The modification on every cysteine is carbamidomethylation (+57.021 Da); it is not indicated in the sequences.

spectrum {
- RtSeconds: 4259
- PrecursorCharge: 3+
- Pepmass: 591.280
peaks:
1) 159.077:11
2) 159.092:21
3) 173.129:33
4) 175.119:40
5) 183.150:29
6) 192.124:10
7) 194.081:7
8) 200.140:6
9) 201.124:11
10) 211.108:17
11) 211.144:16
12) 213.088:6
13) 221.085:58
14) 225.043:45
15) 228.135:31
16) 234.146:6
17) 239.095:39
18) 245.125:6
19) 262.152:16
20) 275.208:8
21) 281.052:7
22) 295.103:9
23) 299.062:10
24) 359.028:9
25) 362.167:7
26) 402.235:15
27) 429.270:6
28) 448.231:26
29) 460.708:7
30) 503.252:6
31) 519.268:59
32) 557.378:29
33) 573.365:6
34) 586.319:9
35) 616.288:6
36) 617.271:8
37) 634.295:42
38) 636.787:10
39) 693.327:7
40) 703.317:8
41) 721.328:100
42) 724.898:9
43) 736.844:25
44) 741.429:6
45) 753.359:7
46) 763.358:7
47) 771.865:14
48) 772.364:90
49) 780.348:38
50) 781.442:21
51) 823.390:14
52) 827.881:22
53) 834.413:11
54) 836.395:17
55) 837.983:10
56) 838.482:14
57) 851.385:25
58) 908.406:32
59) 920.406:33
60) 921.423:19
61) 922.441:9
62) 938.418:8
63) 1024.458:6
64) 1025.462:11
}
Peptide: VQASLAEGASLSDAWSR, carrying an aluminium ion in place of three protons (+23.958 Da) at an undetermined site (confidence 0.90)
Protein match: Photosystem II CP47 reaction center protein (psbB, P37255)
Protein positions: 288-304
Taxon: Chlamydomonas reinhardtii
Precursor neutral mass: 1770.818 Da
Assignments: y1 = 175.119 | y2 = 262.152 | y3 = 448.231 | y4 = 519.268 | y5 = 634.295 | y6 = 721.328 | y7 = 834.413 | b2 = 228.135 | b8 = 780.348 | b9 = 851.385 | b10 = 938.418 | y2-NH3 = 245.125 | y5-H2O = 616.288 | y5-NH3 = 617.271 | y6-H2O = 703.317 | y16-H2O++ = 827.881 | b2-NH3 = 211.108 | b10-H2O = 920.406 | a2 = 200.140 | a9 = 823.390 | AS internal = 159.077 | SL-CO internal = 173.129 | SL internal = 201.124 | AE(+23.96) internal = 225.043 | immonium W = 159.092

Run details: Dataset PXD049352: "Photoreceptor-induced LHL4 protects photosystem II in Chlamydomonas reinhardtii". The biological material was derived from Chlamydomonas reinhardtii. The proteins underwent trypsin digestion. Data were collected on Orbitrap Exploris 480.